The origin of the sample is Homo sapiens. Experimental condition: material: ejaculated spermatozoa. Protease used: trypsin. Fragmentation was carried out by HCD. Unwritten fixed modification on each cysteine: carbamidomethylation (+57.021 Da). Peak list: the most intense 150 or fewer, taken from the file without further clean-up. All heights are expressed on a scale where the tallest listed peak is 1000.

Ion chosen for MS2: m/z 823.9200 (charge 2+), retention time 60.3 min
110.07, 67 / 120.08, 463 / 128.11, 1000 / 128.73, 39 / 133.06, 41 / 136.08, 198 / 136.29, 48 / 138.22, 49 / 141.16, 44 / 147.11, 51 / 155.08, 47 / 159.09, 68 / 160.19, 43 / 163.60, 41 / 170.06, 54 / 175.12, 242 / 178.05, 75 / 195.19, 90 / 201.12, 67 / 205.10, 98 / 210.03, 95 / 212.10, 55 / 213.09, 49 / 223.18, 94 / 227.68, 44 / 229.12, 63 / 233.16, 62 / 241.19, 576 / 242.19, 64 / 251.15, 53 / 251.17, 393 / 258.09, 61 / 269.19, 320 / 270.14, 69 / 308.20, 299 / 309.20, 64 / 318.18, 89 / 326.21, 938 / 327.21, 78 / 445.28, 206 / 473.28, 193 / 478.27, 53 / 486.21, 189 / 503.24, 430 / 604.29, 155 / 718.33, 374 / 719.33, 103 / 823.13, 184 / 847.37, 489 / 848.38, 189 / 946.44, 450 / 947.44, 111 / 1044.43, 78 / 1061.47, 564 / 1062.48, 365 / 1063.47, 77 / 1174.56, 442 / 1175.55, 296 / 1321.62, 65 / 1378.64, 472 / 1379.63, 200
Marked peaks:
128.11: a1
326.21: b3
241.19: a2
1061.47: y9
847.37: y7
1378.64: y12
120.08: immonium F
946.44: y8
1174.56: y10
503.24: y4
251.17: b2-18
718.33: y6
1062.48: y9 isotope
269.19: b2
308.20: b3-18
175.12: y1
445.28: a4
1379.63: y12 isotope
473.28: b4
848.38: y7 isotope
486.21: y4-17
604.29: y5
719.33: y6 isotope
205.10: internal-GF
318.18: internal-LGF
327.21: b3 isotope
1044.43: y9-17
201.12: internal-LD-28
1321.62: y11
242.19: a2 isotope
309.20: b3-18 isotope
229.12: internal-LD
258.09: internal-PC
Sequences that fit: {"(+42.01)-LLGFLDVENTPCAR": "probable"}
Formula: C72H115N19O23S | Share of listed intensity explained: 82% | Bonds covered: 10 of 13 | Protein's organism: Homo sapiens | Precursor neutral mass: 1645.825 Da